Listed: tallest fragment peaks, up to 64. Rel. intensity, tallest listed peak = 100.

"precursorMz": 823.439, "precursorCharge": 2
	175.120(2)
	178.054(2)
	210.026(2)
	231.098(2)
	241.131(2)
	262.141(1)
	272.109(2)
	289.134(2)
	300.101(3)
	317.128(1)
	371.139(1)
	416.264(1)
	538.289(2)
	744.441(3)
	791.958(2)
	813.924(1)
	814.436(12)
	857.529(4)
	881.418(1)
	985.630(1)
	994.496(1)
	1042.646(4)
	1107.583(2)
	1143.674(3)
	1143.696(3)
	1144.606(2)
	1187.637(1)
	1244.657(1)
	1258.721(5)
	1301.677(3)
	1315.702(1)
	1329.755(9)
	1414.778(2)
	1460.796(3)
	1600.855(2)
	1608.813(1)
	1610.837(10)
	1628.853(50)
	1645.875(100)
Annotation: y1 +R (175.120); y3 +LQ (416.264); y6 +NTL (744.441); y7 +L (857.529); y8 +K (985.630); y9 +G (1042.646); y10 +T (1143.696); y11 +D (1258.721); y12 +A (1329.755); y13 +M (1460.796); b2 +(cam)-QM (317.128); b2-NH3 (300.101); b3-NH3 (371.139); a2 (289.134); prec-H2O 2+ (814.436); prec (1645.875)
Assignment: (cam)-QMADTGKLNTLLQR (confidence 0.75) or QM(cam)ADTGKLNTLLQR (confidence 0.05) or another sequence or form (confidence 0.20)
The fragments leave the site open.
Observed mass: 1644.863 Da

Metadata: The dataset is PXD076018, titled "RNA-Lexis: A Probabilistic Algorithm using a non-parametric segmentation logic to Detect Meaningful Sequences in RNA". organism=Homo sapiens. Peptides were generated by digestion with trypsin. Source instrument: Orbitrap Exploris 480. Fragment peaks have been charge-reduced to 1+ wherever their charge could be determined.